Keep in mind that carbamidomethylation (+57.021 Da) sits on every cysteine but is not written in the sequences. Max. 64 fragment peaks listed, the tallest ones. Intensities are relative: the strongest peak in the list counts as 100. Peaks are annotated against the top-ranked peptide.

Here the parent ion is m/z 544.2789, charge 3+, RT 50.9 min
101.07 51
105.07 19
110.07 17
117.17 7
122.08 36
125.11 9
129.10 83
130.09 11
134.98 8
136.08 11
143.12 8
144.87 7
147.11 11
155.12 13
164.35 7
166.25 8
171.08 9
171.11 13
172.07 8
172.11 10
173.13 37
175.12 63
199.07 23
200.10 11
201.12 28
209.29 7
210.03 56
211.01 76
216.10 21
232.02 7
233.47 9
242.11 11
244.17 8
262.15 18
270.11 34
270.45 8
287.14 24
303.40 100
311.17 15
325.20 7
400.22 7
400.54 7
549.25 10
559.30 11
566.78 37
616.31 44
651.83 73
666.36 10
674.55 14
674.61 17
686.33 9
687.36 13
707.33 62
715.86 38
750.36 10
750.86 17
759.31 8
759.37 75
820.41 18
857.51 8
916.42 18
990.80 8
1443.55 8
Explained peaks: 175.12 = y1+ +R, 566.78 = y9++, 616.31 = y10++ +V, 651.83 = y11++ +A, 715.86 = y12++ +Q, 759.37 = y13++ +S, 201.12 = b2+ +LS, 400.22 = b4+ +QA, 686.33 = y5-NH3+, 916.42 = y7-NH3+, 750.36 = y13-H2O++, 750.86 = y13-NH3++, 311.17 = b3-H2O+, 173.13 = a2+, 287.14 = int. SQA, 101.07 = Imm-Q
Sequence: LSQAVAQTEQERDR [probable]
Modified residues: none; Formula: C65H111N23O26; Monoisotopic mass: 1629.8071 Da; Error: +4.8 ppm; Intensity explained: 38%; Cleavages seen: 6 of 13; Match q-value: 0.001; Protein's organism: Drosophila melanogaster; Observed mass: 1629.815 Da

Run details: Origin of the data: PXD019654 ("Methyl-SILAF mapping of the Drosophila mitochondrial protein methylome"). The sample was prepared from Drosophila melanogaster. Digestion of the proteins employed trypsin. Fragmented by HCD.